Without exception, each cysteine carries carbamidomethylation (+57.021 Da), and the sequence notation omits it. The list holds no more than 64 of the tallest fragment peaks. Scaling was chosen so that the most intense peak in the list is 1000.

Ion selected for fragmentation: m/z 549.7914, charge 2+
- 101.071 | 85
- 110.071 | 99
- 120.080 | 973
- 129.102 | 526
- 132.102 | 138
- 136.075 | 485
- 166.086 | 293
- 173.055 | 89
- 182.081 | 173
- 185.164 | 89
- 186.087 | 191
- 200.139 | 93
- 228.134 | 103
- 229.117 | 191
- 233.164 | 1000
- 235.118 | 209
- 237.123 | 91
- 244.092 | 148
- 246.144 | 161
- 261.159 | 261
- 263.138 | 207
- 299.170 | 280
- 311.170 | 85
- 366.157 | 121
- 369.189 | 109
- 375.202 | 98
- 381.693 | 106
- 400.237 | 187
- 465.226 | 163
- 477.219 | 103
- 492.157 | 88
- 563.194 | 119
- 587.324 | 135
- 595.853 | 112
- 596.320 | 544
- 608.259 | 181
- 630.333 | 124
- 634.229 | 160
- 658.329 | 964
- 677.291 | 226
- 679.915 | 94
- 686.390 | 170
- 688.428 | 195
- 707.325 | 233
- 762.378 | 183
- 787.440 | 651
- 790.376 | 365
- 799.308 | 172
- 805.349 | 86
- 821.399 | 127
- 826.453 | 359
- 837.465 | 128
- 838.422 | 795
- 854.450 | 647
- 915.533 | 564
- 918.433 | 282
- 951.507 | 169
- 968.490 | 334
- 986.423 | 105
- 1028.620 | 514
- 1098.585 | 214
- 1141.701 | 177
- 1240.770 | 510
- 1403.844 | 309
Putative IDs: {"FLNQPHMVL": "99%"}
Monoisotopic mass: 1097.5692 Da
Precursor mass error: -0.9 ppm
Protein: Fatty acid synthase (FASN, P49327)
Residues: 2098-2106
Observed mass: 1097.568 Da
Residues whose order the peaks leave open: P5-H6, M7-V8
Assigned peaks:
132.102: y1 +L
596.320: y5
838.422: y7 +NQ
951.507: y8 +L
261.159: b2 +FL
375.202: b3 +N
369.189: b6(2+) +QPH
821.399: y7-17
233.164: a2
366.157: internal PHM
465.226: internal PHMV
477.219: internal NQPH
101.071: Q immonium
110.071: H immonium
120.080: F immonium

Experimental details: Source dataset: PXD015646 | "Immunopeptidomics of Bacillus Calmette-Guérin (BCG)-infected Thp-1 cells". Recorded for this sample: organism: Homo sapiens infected with Mycobacterium bovis BCG; strain: THP-1; material: macrophage-like cells (PMA-differentiated); treatment: infection with BCG-GFP; extract: HLA class I-bound peptides (W6/32 immunoprecipitation); fraction: pooled odd HPLC fractions. The peptides went into the measurement without being digested by a protease. Data acquired on Orbitrap Fusion Lumos.